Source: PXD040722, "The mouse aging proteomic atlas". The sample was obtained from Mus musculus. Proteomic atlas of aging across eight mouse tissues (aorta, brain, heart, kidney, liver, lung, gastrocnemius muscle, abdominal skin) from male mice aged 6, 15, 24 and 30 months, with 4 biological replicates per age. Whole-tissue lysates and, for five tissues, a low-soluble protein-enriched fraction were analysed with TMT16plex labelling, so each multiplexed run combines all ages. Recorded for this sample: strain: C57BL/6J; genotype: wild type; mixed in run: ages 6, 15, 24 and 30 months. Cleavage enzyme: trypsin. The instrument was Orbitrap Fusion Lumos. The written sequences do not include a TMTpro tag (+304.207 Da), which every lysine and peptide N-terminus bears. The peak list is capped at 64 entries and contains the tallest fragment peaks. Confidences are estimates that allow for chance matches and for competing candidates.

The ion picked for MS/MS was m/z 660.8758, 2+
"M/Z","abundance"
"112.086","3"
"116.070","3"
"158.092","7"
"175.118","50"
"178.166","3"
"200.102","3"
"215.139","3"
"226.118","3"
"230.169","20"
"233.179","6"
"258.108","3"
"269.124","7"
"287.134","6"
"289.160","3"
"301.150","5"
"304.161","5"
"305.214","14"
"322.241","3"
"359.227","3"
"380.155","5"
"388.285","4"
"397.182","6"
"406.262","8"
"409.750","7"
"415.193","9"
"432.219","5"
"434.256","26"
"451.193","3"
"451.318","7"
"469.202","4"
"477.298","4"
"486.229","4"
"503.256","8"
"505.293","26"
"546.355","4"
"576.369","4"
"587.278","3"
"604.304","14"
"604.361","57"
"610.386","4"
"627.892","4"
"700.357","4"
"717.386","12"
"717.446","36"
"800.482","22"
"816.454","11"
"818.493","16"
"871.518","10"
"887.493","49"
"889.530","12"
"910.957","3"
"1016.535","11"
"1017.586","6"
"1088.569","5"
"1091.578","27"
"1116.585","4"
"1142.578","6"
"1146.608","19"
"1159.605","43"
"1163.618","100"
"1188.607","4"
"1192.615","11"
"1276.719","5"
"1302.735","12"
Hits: {"EAVITAQER": 0.99}
Modified residues: only the fixed ones
Elemental formula: C50[13C]7H98N14[15N]2O19
Monoisotopic mass: 1319.7370 Da
Precursor mass error: +0.1 ppm
Share of listed intensity explained: 56%
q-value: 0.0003
From protein: Fructose-1,6-bisphosphatase isozyme 2 (Fbp2, P70695)
Order not shown by the fragments: none
Fragment ions: 112.086 -> imm. R-NH3, 158.092 -> y1-NH3+, 175.118 -> y1+, 200.102 -> int(AQ), 215.139 -> int(IT), 258.108 -> int(QE), 287.134 -> y2-NH3+, 301.150 -> int(TAQ), 304.161 -> y2+, 305.214 -> cleaved tag, 406.262 -> a1+, 415.193 -> y3-NH3+, 432.219 -> y3+, 434.256 -> b1+, 477.298 -> a2+, 486.229 -> y4-NH3+, 503.256 -> y4+, 505.293 -> b2+, 576.369 -> a3+, 587.278 -> y5-NH3+, 604.304 -> y5+, 604.361 -> b3+, 700.357 -> y6-NH3+, 717.386 -> y6+, 717.446 -> b4+, 800.482 -> b5-H2O+, 816.454 -> y7+, 818.493 -> b5+, 871.518 -> b6-H2O+, 887.493 -> y8+, 889.530 -> b6+, 1017.586 -> b7+